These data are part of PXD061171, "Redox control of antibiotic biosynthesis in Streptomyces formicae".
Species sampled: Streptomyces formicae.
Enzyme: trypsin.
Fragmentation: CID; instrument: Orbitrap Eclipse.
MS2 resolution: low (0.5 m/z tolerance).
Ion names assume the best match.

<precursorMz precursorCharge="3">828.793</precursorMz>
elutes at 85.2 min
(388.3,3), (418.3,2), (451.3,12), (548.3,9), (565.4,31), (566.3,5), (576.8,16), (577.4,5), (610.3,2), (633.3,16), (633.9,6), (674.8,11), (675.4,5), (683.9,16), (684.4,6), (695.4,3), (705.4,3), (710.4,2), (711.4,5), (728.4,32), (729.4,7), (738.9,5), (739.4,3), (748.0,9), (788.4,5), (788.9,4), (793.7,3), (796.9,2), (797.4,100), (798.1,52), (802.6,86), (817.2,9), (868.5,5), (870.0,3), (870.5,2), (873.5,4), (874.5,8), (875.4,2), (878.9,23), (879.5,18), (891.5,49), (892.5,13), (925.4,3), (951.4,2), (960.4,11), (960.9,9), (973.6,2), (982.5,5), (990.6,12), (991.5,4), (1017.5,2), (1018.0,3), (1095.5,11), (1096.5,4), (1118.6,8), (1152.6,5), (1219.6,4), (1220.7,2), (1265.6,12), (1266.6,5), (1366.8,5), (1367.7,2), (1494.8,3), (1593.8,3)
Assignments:
451.3	y1 +K[+304.2071]
565.4	y2 +N
728.4	y3 +Y
891.5	y4 +Y
990.6	y5 +V
1118.6	y6 +Q
1219.6	y7 +T
610.3	y7++
695.4	y9++ +GL
418.3	b1 +[+304.2071]-I
705.4	b4 +GTE
868.5	b5 +Y
925.4	b6 +G
982.5	b7 +G
1095.5	b8 +L
1152.6	b9 +G
576.8	b9++
1265.6	b10 +L
633.3	b10++
1366.8	b11 +T
683.9	b11++
1494.8	b12 +Q
748.0	b12++
1593.8	b13 +V
797.4	b13++
878.9	b14++ +Y
960.4	b15++ +Y
1017.5	b16++ +N
710.4	y3-H2O
711.4	y3-NH3
873.5	y4-H2O
874.5	y4-NH3
973.6	y5-NH3
674.8	b11-H2O++
738.9	b12-H2O++
788.4	b13-H2O++
870.0	b14-H2O++
566.3	y2 isotope
729.4	y3 isotope
875.4	y4-NH3 isotope
892.5	y4 isotope
991.5	y5 isotope
1096.5	b8 isotope
1220.7	y7 isotope
1266.6	b10 isotope
1367.7	b11 isotope
Best candidate: [+304.2071]-IGTEYGGLGLTQVYYNK[+304.2071], probability 99%
Modified residues: a TMTpro tag on the N-terminus and a TMTpro tag on K17; Matched intensity: 69%; Bonds covered: 14 of 16; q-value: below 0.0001; From protein: Butyryl-CoA dehydrogenase (KY5_5837, A0A291QHD7); Residues: 108-124; Neutral mass: 2483.357 Da